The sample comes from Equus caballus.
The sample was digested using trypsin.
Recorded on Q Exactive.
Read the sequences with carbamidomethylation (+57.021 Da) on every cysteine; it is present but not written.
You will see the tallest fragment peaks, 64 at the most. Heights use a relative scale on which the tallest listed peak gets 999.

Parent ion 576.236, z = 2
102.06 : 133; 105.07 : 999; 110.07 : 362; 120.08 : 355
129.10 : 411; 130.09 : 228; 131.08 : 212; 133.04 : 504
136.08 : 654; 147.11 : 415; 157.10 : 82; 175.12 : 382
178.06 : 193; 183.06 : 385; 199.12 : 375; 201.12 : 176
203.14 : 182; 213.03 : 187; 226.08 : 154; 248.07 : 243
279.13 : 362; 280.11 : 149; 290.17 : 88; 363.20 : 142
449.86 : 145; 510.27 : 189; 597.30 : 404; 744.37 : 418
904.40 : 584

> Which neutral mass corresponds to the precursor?
Using (m/z − 1.00728) × 2, the mass is 1150.457 Da.

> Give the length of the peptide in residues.
Number of residues: 9.

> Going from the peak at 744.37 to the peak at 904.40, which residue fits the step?
A gap of 160.03 fits cysteine (C) with carbamidomethylation, residue mass 160.03.

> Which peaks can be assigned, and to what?
175.12 y1 +R
363.20 y3 +TS
510.27 y4 +F
597.30 y5 +S
744.37 y6 +F
904.40 y7 +C
248.07 b2 +SC
120.08 Imm-F
133.04 Imm-C(cam)

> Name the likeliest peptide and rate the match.
  SCCFSFTSR (high)

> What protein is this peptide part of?
C-C motif chemokine (F6RLX6), residues 102 to 110 (not unique: other genes encoding it, 1).